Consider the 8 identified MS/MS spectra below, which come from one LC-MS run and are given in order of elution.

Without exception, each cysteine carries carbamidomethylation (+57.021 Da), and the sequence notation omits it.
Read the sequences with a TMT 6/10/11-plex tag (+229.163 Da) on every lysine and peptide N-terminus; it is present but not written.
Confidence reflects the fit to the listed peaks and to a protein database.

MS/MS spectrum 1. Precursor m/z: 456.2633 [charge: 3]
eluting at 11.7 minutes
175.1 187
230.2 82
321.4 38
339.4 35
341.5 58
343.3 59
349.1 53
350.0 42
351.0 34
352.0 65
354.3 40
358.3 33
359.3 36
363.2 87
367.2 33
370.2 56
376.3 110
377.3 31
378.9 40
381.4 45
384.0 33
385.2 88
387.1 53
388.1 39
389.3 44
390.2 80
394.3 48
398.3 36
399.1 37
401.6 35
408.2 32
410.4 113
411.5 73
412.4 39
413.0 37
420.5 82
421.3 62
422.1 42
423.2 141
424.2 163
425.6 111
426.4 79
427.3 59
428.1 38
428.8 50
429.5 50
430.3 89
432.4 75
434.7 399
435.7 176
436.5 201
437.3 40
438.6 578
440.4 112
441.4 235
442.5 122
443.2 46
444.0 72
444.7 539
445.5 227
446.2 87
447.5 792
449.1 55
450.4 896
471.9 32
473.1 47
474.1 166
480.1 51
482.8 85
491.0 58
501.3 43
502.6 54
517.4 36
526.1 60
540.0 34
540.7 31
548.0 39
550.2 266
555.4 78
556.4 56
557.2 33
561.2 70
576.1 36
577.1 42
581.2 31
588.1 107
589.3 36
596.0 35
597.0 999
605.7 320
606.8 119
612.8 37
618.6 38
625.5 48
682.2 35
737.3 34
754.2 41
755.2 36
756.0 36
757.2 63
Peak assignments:
| m/z | ion |
|---|---|
| 175.1 | y(1) |
| 363.2 | b(5)++ |
| 387.1 | y(3) |
| 430.3 | b(2) |
| 450.4 | precursor-H2O+++ |
| 501.3 | b(3) |
| 588.1 | b(9)-H2O++ or b(4) |
| 597.0 | b(9)++ |
Best hit: SIASHVRPDR
Chance of being right: 95%

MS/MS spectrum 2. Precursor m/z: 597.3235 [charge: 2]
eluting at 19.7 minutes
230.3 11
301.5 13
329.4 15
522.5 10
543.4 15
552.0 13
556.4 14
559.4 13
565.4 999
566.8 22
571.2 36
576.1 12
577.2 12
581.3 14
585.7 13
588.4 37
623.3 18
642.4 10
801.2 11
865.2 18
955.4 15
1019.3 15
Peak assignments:
| m/z | ion |
|---|---|
| 571.2 | b(3) |
| 588.4 | precursor-H2O++ |
Best hit: VLEAM[Oxidation]TER
Chance of being right: 90%

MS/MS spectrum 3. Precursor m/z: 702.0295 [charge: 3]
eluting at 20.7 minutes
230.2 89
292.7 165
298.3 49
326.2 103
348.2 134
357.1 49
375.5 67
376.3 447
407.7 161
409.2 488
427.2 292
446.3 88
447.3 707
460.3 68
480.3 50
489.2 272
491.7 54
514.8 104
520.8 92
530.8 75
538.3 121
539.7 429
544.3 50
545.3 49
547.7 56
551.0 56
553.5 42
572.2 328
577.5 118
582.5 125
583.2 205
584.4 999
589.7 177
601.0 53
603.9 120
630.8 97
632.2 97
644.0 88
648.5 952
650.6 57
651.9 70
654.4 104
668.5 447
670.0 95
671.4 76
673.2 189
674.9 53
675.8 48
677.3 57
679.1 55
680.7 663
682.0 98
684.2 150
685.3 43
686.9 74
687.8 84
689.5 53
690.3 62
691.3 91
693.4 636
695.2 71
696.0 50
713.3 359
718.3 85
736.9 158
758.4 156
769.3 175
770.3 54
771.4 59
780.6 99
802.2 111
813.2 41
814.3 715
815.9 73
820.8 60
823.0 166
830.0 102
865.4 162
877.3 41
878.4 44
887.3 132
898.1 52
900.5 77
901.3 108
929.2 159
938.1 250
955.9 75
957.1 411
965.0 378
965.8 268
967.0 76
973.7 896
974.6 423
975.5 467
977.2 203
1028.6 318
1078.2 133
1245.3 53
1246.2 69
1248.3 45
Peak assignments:
| m/z | ion |
|---|---|
| 357.1 | y(3)-H2O |
| 446.3 | y(4) |
| 460.3 | b(2) |
| 520.8 | b(9)+++ |
| 538.3 | b(5)++ |
| 577.5 | b(11)+++ |
| 603.9 | b(6)++ |
| 632.2 | y(6) |
| 668.5 | b(7)++ |
| 718.3 | b(4) |
| 736.9 | b(8)++ |
| 758.4 | y(11)++ |
| 769.3 | y(7) |
| 770.3 | y(7) iso1 |
| 780.6 | b(9)++ |
| 823.0 | y(12)++ |
| 830.0 | b(10)++ |
| 865.4 | b(11)++ |
| 887.3 | y(13)++ |
| 901.3 | b(12)++ |
Best hit: TEEEKMEHSVAAER
Chance of being right: 99%

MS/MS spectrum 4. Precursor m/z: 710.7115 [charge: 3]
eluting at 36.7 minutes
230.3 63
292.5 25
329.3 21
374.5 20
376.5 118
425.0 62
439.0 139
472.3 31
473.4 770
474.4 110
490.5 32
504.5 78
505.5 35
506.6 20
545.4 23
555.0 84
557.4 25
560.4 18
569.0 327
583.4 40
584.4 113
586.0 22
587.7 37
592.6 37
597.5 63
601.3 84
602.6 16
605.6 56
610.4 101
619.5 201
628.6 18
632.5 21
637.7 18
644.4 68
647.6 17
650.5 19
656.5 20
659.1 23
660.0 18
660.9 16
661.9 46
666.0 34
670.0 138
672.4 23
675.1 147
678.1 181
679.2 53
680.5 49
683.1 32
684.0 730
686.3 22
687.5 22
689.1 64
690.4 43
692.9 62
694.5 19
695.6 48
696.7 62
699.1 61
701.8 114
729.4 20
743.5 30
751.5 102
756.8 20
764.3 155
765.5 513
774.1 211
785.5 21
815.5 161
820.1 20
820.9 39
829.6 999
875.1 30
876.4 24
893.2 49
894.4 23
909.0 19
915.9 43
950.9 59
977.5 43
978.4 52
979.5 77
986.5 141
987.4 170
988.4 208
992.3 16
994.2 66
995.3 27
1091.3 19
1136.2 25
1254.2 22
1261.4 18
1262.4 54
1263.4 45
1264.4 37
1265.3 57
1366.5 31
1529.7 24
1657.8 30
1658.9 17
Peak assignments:
| m/z | ion |
|---|---|
| 376.5 | y(1) |
| 439.0 | b(3)++ or y(5)-NH3++ |
| 473.4 | y(2) |
| 474.4 | y(2) iso1 |
| 569.0 | b(5)++ |
| 583.4 | y(3)-H2O |
| 584.4 | y(3)-NH3 |
| 601.3 | y(3) |
| 610.4 | b(6)-H2O++ |
| 619.5 | b(6)++ |
| 675.1 | b(7)-H2O++ |
| 684.0 | b(7)++ |
| 729.4 | b(2)-H2O |
| 764.3 | y(4) |
| 765.5 | b(8)++ |
| 829.6 | b(9)++ |
| 1529.7 | b(8) |
| 1657.8 | b(9) |
| 1658.9 | b(9) iso1 |
Best hit: KCEMETEYQPK
Chance of being right: 99%

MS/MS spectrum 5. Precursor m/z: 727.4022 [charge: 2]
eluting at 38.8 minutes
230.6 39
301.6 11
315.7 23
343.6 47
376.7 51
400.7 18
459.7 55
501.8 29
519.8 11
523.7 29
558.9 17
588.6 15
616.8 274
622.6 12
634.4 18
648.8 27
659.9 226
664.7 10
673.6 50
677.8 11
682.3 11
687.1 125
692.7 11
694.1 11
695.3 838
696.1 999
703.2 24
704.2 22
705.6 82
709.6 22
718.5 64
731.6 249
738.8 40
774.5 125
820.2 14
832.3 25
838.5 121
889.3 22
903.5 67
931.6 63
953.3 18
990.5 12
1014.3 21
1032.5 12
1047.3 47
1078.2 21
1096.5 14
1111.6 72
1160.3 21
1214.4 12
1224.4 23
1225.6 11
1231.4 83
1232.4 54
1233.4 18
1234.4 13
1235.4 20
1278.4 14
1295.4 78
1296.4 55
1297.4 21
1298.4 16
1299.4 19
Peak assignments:
| m/z | ion |
|---|---|
| 343.6 | b(1) |
| 376.7 | y(1) |
| 523.7 | y(2) |
| 616.8 | b(4) |
| 705.6 | y(4)-H2O |
| 731.6 | b(5) |
| 838.5 | y(5) |
| 931.6 | b(7) |
| 1111.6 | y(8) |
Best hit: LGTDDTVM[Oxidation]K
Chance of being right: 99%

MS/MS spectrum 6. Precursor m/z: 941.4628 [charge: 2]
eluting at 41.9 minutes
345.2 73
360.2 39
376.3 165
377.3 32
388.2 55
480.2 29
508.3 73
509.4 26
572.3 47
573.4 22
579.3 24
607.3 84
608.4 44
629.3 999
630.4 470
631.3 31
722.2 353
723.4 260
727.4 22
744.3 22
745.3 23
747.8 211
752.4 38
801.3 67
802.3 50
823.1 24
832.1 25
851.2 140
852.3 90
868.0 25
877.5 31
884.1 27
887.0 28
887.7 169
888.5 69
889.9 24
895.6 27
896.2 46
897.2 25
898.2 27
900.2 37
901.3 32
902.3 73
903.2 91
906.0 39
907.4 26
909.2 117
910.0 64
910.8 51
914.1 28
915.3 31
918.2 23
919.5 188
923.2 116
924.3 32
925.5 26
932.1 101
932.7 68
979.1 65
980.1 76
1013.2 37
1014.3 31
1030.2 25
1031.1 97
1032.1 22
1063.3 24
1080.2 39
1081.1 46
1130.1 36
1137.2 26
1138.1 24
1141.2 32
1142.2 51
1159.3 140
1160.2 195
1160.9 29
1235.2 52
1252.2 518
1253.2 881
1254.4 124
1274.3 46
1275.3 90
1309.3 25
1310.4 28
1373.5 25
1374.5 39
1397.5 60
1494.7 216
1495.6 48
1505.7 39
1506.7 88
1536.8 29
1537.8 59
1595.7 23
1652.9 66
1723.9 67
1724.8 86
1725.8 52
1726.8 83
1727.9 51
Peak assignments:
| m/z | ion |
|---|---|
| 747.8 | y(13)++ |
| 752.4 | b(6) |
| 832.1 | y(6) |
| 851.2 | b(7) |
| 852.3 | b(7) iso1 |
| 932.1 | precursor-H2O++ |
| 1013.2 | y(8)-H2O |
| 1031.1 | y(8) |
| 1032.1 | y(8) iso1 |
| 1397.5 | y(12) |
| 1494.7 | y(13) |
| 1495.6 | y(13) iso1 |
Best hit: GTPPGLVAQSCCYSR
Chance of being right: 90%

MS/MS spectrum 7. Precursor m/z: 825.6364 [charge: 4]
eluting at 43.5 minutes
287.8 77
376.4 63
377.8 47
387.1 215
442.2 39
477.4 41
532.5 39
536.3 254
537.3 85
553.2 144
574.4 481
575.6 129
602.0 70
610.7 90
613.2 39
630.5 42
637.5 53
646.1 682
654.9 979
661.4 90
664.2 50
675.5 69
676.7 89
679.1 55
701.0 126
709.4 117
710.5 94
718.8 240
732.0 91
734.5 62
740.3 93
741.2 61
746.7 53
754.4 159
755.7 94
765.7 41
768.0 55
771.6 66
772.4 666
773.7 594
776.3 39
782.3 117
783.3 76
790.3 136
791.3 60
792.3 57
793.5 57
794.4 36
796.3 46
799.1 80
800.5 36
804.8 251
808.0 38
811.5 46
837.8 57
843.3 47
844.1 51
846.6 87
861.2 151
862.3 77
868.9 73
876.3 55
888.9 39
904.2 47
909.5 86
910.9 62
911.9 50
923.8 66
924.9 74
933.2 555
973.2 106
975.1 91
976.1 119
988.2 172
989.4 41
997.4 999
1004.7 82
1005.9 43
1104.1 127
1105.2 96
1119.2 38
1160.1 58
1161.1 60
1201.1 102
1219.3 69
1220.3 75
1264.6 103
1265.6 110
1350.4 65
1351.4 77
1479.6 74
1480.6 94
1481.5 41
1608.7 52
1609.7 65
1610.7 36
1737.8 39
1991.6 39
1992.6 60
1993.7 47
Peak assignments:
| m/z | ion |
|---|---|
| 376.4 | y(1) |
| 574.4 | y(3) |
| 575.6 | y(3) iso1 |
| 661.4 | b(5) |
| 675.5 | y(4) |
| 718.8 | y(10)++ |
| 740.3 | b(12)++ |
| 754.4 | y(5)-H2O |
| 772.4 | y(5) |
| 782.3 | y(11)++ |
| 790.3 | b(6) |
| 791.3 | b(6) iso1 |
| 804.8 | b(13)++ |
| 843.3 | b(7)-H2O |
| 846.6 | y(12)++ |
| 861.2 | b(7) |
| 862.3 | b(7) iso1 |
| 868.9 | b(14)++ |
| 910.9 | y(13)++ |
| 923.8 | b(15)-H2O++ |
| 933.2 | b(15)++ |
| 975.1 | b(8) or y(14)++ |
| 997.4 | b(16)++ |
| 1219.3 | b(10) |
| 1220.3 | y(18)++ |
| 1264.6 | b(20)++ |
| 1350.4 | b(11) |
| 1479.6 | b(12) |
| 1608.7 | b(13) |
| 1609.7 | b(13) iso1 |
| 1992.6 | b(16) |
| 1993.7 | b(16) iso1 |
Best hit: GSGTEEANEDMEEQQQPM[Oxidation]YQPTPTK
Chance of being right: 99%

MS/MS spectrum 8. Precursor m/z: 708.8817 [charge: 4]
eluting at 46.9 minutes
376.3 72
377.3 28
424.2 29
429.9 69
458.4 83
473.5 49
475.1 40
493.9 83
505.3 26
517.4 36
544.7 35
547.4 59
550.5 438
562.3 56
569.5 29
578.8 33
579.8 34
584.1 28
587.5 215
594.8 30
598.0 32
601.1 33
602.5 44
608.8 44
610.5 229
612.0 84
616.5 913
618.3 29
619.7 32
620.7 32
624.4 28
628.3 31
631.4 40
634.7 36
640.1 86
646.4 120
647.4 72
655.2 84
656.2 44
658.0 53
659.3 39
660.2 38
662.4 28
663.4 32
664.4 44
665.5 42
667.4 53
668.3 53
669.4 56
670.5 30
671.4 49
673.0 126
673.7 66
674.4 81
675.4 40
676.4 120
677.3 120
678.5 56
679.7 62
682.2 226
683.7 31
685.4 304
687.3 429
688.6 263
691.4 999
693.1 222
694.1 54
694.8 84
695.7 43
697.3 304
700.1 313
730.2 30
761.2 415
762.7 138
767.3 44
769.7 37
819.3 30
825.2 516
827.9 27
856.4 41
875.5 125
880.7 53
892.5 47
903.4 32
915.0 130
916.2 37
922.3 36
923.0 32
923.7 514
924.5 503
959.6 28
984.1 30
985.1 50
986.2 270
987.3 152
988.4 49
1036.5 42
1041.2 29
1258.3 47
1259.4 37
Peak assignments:
| m/z | ion |
|---|---|
| 550.5 | y(13)+++ |
| 616.5 | y(15)+++ |
| 640.1 | y(16)+++ |
| 646.4 | b(4) |
| 691.4 | y(18)+++ |
| 730.2 | y(4) |
| 761.2 | b(5) |
| 762.7 | y(20)+++ |
| 825.2 | y(13)++ |
| 875.5 | y(14)++ |
| 915.0 | y(15)-H2O++ or b(7) |
| 923.7 | y(15)++ |
| 986.2 | b(8) |
| 987.3 | b(8) iso1 |
Best hit: M[Oxidation]VAVDPGAPTPEEHAQGAVTKPR
Chance of being right: 99%

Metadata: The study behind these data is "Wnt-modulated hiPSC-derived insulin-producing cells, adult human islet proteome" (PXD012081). The sample was sourced from Homo sapiens. The proteins had been digested by trypsin. Fragmentation: CID; instrument: Orbitrap Fusion. Fragment m/z values are accurate only to about 0.5.